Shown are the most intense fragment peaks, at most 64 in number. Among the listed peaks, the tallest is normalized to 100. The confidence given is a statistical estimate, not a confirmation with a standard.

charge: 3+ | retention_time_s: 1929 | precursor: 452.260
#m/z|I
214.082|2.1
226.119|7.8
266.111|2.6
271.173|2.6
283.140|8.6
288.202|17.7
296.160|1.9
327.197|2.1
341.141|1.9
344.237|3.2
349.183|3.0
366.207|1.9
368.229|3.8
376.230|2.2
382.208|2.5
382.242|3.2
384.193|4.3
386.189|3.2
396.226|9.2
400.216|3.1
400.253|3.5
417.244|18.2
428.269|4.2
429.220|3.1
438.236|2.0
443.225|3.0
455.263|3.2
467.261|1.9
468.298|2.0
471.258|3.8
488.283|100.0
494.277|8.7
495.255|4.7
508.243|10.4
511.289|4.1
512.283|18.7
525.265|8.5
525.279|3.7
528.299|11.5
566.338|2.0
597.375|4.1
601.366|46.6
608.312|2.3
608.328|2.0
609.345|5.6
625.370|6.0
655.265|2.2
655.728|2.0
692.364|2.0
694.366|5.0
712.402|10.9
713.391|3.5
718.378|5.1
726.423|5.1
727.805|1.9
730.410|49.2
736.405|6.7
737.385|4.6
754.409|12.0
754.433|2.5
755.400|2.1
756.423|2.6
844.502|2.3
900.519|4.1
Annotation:
488.283 y_4
730.410 y_6
601.366 y_5
512.283 b_5
417.244 y_3
288.202 y_2
754.409 b_7
712.402 y_6-H2O
396.226 internal-PQGL
494.277 b_5-H2O
283.140 internal-PQG
525.265 internal-PQGLE
226.119 internal-PQ
736.405 b_7-H2O
625.370 b_6
495.255 b_5-NH3
737.385 b_7-NH3
900.519 y_8
597.375 a_6
471.258 y_4-NH3
525.279 b_10-H2O++
713.391 y_6-NH3
455.263 b_4
400.216 y_3-NH3
271.173 y_2-NH3
327.197 b_3
438.236 b_4-NH3
Possible peptides:
1. KTPQGLEIAELR (moderate, 65%)
2. KTPQGLELAELR (very low, 30%)
The I/L forms fit the peaks equally well.

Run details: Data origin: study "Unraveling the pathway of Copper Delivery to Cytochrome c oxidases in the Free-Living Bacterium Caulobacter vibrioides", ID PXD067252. Sample origin: Caulobacter vibrioides NA1000. Sample details: strain: NA1000; material: whole cells. The proteins were cleaved with trypsin. The spectra were recorded on timsTOF Pro.